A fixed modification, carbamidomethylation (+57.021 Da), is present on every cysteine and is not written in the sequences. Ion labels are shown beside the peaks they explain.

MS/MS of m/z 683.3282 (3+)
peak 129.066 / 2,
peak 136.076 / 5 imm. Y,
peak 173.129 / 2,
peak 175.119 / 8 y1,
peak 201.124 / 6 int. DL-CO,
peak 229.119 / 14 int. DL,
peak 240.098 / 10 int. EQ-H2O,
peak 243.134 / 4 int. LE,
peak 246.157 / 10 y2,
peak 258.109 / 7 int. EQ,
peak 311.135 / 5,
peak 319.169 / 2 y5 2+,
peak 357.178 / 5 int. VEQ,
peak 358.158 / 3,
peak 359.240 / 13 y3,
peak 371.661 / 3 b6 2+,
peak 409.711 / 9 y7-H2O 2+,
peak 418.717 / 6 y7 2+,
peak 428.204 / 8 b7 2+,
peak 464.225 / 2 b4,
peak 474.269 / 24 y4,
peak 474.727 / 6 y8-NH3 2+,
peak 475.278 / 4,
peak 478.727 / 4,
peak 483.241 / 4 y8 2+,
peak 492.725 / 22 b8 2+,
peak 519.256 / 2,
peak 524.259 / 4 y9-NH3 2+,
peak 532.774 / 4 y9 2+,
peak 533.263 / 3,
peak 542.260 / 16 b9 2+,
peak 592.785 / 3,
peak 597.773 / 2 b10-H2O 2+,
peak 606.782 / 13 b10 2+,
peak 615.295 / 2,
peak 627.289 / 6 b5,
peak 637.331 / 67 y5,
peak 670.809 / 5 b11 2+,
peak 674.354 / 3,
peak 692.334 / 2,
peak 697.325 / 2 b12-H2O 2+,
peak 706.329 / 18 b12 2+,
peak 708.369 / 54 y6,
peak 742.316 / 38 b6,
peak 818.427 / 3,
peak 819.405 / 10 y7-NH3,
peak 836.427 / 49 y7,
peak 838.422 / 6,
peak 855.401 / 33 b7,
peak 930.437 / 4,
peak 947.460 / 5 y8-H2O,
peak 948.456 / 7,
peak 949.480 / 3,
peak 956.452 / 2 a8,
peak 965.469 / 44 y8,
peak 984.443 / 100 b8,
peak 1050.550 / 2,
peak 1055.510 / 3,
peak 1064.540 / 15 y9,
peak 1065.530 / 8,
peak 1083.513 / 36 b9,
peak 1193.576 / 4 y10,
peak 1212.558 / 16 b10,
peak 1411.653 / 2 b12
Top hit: RGYSYDLEVEQAYDLAR
Estimated confidence: 99%
Also possible: nothing close
Chemical formula: C90H134N24O31
Source protein: Proteasome subunit beta type-5 (PSMB5, P28074)
Protein's organism: Homo sapiens
Order not shown by the fragments: R1-S4

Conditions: In terms of species, the sample is from Homo sapiens. Acquired with HCD fragmentation.